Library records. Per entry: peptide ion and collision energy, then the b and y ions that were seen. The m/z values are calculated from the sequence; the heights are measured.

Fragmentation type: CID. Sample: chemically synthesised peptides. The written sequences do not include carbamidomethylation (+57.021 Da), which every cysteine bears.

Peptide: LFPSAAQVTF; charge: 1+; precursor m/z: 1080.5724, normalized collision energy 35
494.261 3 y4
516.282 2 b5
565.298 2 y5
587.319 7 b6
636.335 3 y6
715.377 18 b7
814.446 90 b8
820.420 100 y8
915.493 38 b9
967.488 1 y9

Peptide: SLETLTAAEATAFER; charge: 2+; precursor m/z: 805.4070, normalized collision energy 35
304.162 11 y2
330.166 2 b3
412.201 2 y7^2
431.214 6 b4
451.230 66 y3
522.267 92 y4
533.762 2 y10^2
544.298 21 b5
623.315 74 y5
640.828 9 y12^2
645.345 15 b6
694.352 57 y6
705.349 13 y13^2
716.383 38 b7
761.891 9 y14^2
787.420 100 b8
823.394 58 y7
894.432 81 y8
916.462 26 b9
965.469 42 y9
987.499 36 b10
1066.516 74 y10
1088.547 47 b11
1159.584 21 b12
1179.600 9 y11
1280.648 9 y12
1306.652 11 b13
1435.695 8 b14

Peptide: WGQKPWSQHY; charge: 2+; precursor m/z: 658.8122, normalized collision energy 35
244.108 5 b2
319.140 21 y2
372.167 23 b3
409.185 1 y6^2
447.199 3 y3
473.233 3 y7^2
499.746 4 b8^2
500.262 8 b4
534.231 13 y4
537.262 5 y8^2
565.773 14 y9^2
568.275 57 b9^2
597.314 2 b5
720.310 5 y5
783.394 11 b6
817.363 100 y6
870.426 6 b7
945.458 17 y7
998.484 28 b8
1130.538 3 y9

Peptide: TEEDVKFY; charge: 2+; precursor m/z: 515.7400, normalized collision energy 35
182.081 18 y1
231.098 47 b2
278.660 1 y4^2
329.150 19 y2
360.140 8 b3
425.203 11 b7^2
457.245 22 y3
465.216 3 y7^2
475.167 9 b4
556.313 19 y4
574.235 16 b5
671.340 21 y5
702.330 10 b6
800.383 100 y6
849.399 28 b7
929.425 2 y7

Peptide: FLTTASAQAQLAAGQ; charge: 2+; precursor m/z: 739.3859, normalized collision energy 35
261.160 4 b2
275.135 35 y3
346.172 29 y4
362.207 14 b3
459.256 47 y5
463.255 4 b4
534.292 34 b5
587.315 49 y6
621.324 19 b6
658.352 100 y7
692.361 29 b7
786.410 49 y8
820.420 58 b8
857.448 37 y9
891.457 37 b9
944.480 90 y10
1015.517 19 y11
1019.516 54 b10
1116.564 28 y12
1132.600 56 b11
1203.637 79 b12
1217.612 6 y13
1274.674 89 b13
1330.696 7 y14
1331.695 49 b14

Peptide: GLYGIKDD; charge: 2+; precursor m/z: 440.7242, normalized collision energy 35
134.045 1 y1
171.113 20 b2
249.072 7 y2
334.176 24 b3
355.671 100 y6^2
377.167 22 y3
391.198 12 b4
412.213 3 y7^2
490.251 13 y4
504.282 18 b5
547.272 67 y5
632.377 5 b6
710.336 90 y6
747.404 6 b7

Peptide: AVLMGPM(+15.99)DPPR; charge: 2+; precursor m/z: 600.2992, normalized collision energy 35
171.113 2 b2
284.197 15 b3
369.224 35 y3
393.184 3 y7^2
415.237 10 b4
458.704 16 y8^2
472.259 8 b5
484.251 2 y4
515.246 100 y9^2
564.781 2 y10^2
716.347 2 b7
728.340 17 y6
785.361 54 y7
831.374 27 b8
916.402 16 y8
1029.486 22 y9

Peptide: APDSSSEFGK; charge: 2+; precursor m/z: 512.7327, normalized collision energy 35
169.097 3 b2
204.134 2 y2
284.124 4 b3
351.203 7 y3
371.156 2 b4
458.188 1 b5
477.214 100 y9^2
480.245 2 y4
567.277 7 y5
654.309 10 y6
674.263 2 b7
741.341 14 y7
821.331 1 b8
856.368 28 y8
953.421 2 y9

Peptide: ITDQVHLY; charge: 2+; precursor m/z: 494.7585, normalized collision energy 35
182.081 5 y1
215.139 19 b2
295.165 10 y2
330.166 100 b3
347.680 2 b6^2
404.222 7 b7^2
432.224 10 y3
438.217 5 y7^2
458.225 5 b4
531.293 9 y4
557.293 3 b5
659.351 7 y5
694.352 7 b6
774.378 64 y6
807.436 7 b7
875.426 21 y7

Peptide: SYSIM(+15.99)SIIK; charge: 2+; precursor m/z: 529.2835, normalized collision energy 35
251.103 28 b2
260.197 3 y2
338.135 6 b3
404.236 7 y7^2
451.219 2 b4
460.313 7 y4
485.768 4 y8^2
598.254 2 b5
607.348 14 y5
720.432 12 y6
798.370 2 b7
807.464 100 y7
911.454 4 b8

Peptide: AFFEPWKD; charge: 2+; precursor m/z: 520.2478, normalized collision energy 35
219.113 24 b2
262.140 7 y2
366.181 12 b3
411.195 23 y6^2
448.219 8 y3
453.729 17 b7^2
484.729 45 y7^2
495.224 32 b4
545.272 41 y4
592.277 3 b5
674.314 23 y5
778.356 17 b6
821.383 100 y6
906.451 12 b7
968.451 2 y7

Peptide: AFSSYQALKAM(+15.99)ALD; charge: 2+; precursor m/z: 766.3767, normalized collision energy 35
247.129 3 y2
318.166 8 y3
465.201 8 y4
488.760 5 y9^2
534.280 8 b10^2
536.238 21 y5
556.240 8 b5
570.292 8 y10^2
607.797 11 b11^2
613.808 8 y11^2
643.316 97 b12^2
657.324 29 y12^2
664.333 66 y6
684.299 34 b6
699.858 100 b13^2
730.858 11 y13^2
755.336 16 b7
777.417 24 y7
848.455 32 y8
868.420 47 b8
976.513 16 y9
996.515 24 b9
1067.552 18 b10
1139.577 8 y10
1214.587 26 b11
1285.625 13 b12

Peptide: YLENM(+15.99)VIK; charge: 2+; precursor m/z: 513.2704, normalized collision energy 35
147.113 2 y1
260.197 3 y2
277.155 28 b2
359.265 2 y3
406.197 5 b3
431.739 5 y7^2
506.301 2 y4
620.344 17 y5
667.276 1 b5
749.386 100 y6
766.344 3 b6
862.470 11 y7
879.428 11 b7